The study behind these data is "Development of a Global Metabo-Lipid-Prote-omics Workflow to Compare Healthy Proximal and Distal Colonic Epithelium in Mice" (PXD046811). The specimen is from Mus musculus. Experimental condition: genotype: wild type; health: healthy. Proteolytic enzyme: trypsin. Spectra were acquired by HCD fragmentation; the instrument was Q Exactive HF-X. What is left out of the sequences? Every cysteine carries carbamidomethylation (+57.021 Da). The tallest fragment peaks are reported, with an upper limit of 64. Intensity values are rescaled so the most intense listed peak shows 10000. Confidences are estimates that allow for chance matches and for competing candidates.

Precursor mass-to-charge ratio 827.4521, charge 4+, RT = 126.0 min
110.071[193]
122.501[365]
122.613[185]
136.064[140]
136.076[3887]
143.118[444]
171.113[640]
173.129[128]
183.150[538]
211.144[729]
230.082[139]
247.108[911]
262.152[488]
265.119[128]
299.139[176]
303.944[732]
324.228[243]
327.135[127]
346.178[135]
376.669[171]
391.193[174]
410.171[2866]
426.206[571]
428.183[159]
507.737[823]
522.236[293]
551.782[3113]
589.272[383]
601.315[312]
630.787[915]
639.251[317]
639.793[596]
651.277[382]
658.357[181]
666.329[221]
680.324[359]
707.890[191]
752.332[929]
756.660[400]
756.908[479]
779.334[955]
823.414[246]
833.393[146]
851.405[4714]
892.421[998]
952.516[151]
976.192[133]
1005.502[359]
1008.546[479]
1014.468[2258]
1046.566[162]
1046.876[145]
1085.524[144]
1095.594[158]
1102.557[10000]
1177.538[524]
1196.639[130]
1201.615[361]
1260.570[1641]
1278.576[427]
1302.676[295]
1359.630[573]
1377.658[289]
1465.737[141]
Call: AVLPAVCFNRPFLIVIYHTSAQSILFMAK, probability 60%
Annotation:
- 110.071: imm. H
- 136.076: imm. Y
- 143.118: a2
- 171.113: b2
- 756.660: y26++++
- 756.908: y26++++ 13C
- 952.516: y24+++
- 976.192: y25+++
- 1095.594: y10
- 1196.639: y11
Further peaks fit a co-eluting peptide: HGWEELVYYTVPLIQEMESR/3 at m/z 827.07, with y2 262.152, y3 391.193, y4 522.236, b5 639.251, y5 651.277, y6 779.334, b7 851.405, y7 892.421, y8 1005.502, b8 1014.468, y9 1102.557, b9 1177.538, y11 1302.676, b11 1377.658, y12 1465.737